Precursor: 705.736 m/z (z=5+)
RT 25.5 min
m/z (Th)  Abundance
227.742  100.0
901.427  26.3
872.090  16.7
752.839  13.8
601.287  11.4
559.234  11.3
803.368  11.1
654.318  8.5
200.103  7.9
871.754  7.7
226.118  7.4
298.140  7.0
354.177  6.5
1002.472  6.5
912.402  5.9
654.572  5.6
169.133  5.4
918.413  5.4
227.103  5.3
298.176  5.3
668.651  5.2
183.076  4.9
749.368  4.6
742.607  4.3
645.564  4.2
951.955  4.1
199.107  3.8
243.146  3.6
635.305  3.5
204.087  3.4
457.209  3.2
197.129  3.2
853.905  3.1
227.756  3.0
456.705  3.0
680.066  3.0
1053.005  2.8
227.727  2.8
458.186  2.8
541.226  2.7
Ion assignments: 183.076 [b2-NH3]; 200.103 [b2]; 226.118 [int PAG]; 298.140 [int PEA]; 298.176 [int TPV]; 354.177 [int PQQ]; 458.186 [b4]; 541.226 [b5-H2O]; 559.234 [b5]; 601.287 [y17+++]; 668.651 [y19+++]; 752.839 [y14++]; 803.368 [y15++]; 871.754 [y26+++]; 872.090 [y26+++ isotope]; 901.427 [y17++]; 912.402 [b8]; 918.413 [y8]; 951.955 [y18++]; 1002.472 [y19++]
Assignment: AQEETPQQPEAAAAVTTPVTPAGHSHPETNSNEK (high)
Modified residues: none; Molecular formula: C147H230N44O57; Monoisotopic mass: 3523.6451 Da; Bonds covered: 10 of 33; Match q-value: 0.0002; Observed mass: 3523.644 Da

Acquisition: The protease here was trypsin. Precursors were fragmented using HCD.